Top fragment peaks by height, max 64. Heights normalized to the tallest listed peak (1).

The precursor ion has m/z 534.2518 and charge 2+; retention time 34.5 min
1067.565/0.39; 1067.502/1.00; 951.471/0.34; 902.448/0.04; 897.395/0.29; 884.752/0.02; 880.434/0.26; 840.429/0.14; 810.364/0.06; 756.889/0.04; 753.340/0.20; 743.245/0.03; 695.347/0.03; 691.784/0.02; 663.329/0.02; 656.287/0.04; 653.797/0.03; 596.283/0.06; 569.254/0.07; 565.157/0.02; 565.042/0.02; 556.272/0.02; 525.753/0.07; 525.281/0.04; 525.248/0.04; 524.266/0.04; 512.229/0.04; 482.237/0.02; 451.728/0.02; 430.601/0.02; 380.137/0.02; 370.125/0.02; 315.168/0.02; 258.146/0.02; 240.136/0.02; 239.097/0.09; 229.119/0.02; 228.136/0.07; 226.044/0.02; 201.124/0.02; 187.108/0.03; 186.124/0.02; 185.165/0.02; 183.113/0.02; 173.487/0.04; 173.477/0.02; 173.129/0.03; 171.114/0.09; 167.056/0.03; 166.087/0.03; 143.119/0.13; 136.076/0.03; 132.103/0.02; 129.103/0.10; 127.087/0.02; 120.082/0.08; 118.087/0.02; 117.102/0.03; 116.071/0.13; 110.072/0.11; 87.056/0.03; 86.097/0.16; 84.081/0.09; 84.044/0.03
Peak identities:
512.229	y5
569.254	y6 +G
656.287	y7 +S
753.340	y8 +P
810.364	y9 +G
897.395	y10 +S
171.114	b2 +GL
258.146	b3 +S
315.168	b4 +G
556.272	b7 +PSG
240.136	b3-H2O
143.119	a2
525.248	precursor-H2O++
1067.502	precursor
86.097	L/I immonium
110.072	H immonium
Matches:
#1 GLSGPSGPGHMA (very strong)
Modified residues: none
Chemical formula: C44H70N14O15S
Calculated monoisotopic mass: 1066.4866 Da
Precursor mass error: +2.3 ppm
Bond coverage: 6 of 11
Protein: Scaffold attachment factor B2 (SAFB2, Q14151)
Position in protein: 884-895
Precursor neutral mass: 1066.489 Da
Residues the ladder does not order: G1-L2, P8-A12

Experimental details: Taxon: Homo sapiens. Sample details: run type: fraction series; strain: SK-N-MC expressing HLA-A*02:01; material: cells; health: Ewing sarcoma; treatment: untreated; extract: HLA class I peptides (bb7.2 immunoprecipitation); fraction: 2. No protease was used to prepare these peptides. Run on Orbitrap Fusion.